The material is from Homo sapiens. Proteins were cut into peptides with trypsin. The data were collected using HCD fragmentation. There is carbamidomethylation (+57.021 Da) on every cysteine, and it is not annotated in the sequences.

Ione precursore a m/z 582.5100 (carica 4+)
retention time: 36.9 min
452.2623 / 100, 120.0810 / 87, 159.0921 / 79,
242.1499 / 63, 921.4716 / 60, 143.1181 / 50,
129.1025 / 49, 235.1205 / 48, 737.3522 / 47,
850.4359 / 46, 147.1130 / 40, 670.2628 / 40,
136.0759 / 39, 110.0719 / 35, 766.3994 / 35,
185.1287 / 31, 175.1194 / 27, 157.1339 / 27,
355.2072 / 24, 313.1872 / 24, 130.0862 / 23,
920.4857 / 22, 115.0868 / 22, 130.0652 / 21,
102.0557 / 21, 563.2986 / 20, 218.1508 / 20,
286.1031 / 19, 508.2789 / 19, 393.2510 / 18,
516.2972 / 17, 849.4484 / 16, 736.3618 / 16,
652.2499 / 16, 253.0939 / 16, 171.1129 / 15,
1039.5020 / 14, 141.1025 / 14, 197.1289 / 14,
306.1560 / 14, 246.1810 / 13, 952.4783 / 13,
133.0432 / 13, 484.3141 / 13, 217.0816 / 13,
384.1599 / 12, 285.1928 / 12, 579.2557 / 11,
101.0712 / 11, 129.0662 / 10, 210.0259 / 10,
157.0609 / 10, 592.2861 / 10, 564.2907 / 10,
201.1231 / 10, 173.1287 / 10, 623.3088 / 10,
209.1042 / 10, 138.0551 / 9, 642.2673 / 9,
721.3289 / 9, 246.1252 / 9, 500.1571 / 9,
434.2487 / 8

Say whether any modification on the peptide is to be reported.
No, none to report.

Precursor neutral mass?
Take the m/z, subtract 1.00728, multiply what remains by 4, and you get 2326.011 Da.

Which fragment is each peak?
147.1130: y1
218.1508: y2
355.2072: y3
452.2623: y4
766.3994: y6
952.4783: y7
1039.5020: y8
171.1129: b2
670.2628: b6
384.1599: b7^2+
129.1025: y1-H2O
130.0862: y1-NH3
201.1231: y2-NH3
434.2487: y4-H2O
563.2986: y5-NH3
652.2499: b6-H2O
143.1181: a2
642.2673: a6
209.1042: int(HA)
217.0816: int(SE)
235.1205: int(PH)
253.0939: int(DH)
306.1560: int(PHA)
500.1571: int(DHSC)
101.0712: imm(Q)
102.0557: imm(E)
110.0719: imm(H)
120.0810: imm(F)
133.0432: imm(C(cam))
159.0921: imm(W)

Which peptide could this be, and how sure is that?
1) GIDHSCPASSEFSWWQPHAK [very likely]

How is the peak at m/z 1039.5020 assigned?
Ion: y8. m/z: 1039.5020. Corresponds to the last 8 residues (SWWQPHAK), charge 1+.